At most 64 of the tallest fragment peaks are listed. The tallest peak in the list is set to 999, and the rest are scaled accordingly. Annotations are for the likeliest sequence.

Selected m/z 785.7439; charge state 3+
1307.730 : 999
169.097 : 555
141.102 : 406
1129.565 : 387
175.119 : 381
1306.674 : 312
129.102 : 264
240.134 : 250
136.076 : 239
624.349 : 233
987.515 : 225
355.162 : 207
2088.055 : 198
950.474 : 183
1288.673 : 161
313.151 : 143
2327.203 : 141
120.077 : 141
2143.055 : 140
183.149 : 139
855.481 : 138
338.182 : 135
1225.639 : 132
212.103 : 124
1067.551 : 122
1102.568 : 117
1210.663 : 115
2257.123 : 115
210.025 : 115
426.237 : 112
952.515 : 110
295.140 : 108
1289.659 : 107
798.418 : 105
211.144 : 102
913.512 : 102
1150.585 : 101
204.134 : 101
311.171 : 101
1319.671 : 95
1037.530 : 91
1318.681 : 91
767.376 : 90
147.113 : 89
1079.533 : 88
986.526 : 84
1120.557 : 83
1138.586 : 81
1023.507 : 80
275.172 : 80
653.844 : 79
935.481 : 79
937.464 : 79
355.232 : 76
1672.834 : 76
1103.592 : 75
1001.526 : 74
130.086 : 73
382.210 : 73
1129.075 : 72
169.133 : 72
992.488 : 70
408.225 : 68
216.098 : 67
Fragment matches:
175.12 → y1 +R
338.18 → y2 +Y
624.35 → y5 +GTK
952.52 → y8 +NTL
1067.55 → y9 +D
1138.59 → y10 +A
1306.67 → y12 +PA
653.84 → y12(2+)
211.14 → b2 +LP
426.24 → b4 +NT
950.47 → b11
1288.67 → b15
935.48 → y8-NH3
1120.56 → y10-H2O
1289.66 → y12-NH3
1672.83 → y17-H2O
408.23 → b4-H2O
1129.57 → b13-NH3
183.15 → a2
240.13 → int. LS(-18.01)G
295.14 → int. PNT-H2O
311.17 → int. NVP
313.15 → int. PNT
355.16 → int. PAAD
382.21 → int. NVPA
136.08 → immonium Y
ID: LPNTLS(-18.01)GGGGNVPAADNTLGTKYR, probability 0.30; else other, probability 0.70
Neutral mass: 2354.210 Da

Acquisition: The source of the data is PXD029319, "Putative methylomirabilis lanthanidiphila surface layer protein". The biological material was derived from Candidatus Methylomirabilis lanthanidiphila. Conditions of this sample: material: enriched S-layer patches from bioreactor enrichment culture; medium: nitrite mineral medium with methane; extract: S-layer enrichment (SDS boiling, ultracentrifugation). Enzyme used for proteolysis: trypsin. Acquisition instrument: Q Exactive.